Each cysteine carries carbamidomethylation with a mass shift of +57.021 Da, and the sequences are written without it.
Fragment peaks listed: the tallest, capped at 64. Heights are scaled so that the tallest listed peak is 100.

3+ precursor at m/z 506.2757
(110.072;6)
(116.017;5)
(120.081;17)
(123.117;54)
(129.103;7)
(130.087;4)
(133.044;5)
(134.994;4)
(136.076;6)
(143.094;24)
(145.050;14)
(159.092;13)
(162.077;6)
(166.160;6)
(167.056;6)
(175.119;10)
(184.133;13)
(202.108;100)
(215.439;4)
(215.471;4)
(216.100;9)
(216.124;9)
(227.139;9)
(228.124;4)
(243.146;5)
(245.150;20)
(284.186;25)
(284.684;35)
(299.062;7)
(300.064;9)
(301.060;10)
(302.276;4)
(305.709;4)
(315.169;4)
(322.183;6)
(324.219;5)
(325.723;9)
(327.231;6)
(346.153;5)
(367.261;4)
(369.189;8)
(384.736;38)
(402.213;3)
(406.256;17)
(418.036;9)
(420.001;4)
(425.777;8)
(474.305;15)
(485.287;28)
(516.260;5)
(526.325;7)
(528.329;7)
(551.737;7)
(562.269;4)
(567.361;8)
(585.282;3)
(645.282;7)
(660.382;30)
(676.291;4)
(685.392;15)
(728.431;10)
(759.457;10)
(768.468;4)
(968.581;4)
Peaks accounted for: 175.119 (y1 +R); 474.305 (y4 +SLV); 660.382 (y5 +W); 759.457 (y6 +V); 216.100 (b2 +TN); 315.169 (b3 +V); 645.282 (b6 +SNE); 322.183 (y5-NH3^2); 159.092 (imm. W)
Candidates, best first: {"TNVSNELVWSLVR": "very likely"}
Mods: none | Molecular formula: C67H109N19O21 | Monoisotopic mass: 1515.8045 Da | Error: +0.5 ppm | Explained intensity: 14% | Bonds covered: 7 of 12 | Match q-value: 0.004 | Organism: Ectocarpus siliculosus | Precursor neutral mass: 1515.805 Da

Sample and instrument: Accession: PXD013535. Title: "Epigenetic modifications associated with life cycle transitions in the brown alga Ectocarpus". organism=Ectocarpus siliculosus. The sample: strain: Ec32; material: histones from isolated nuclei; extract: acid-extracted histones, SDS-PAGE gel band, protease digest. The digest was prepared with trypsin. Precursors were fragmented using HCD; instrument: Q Exactive HF-X.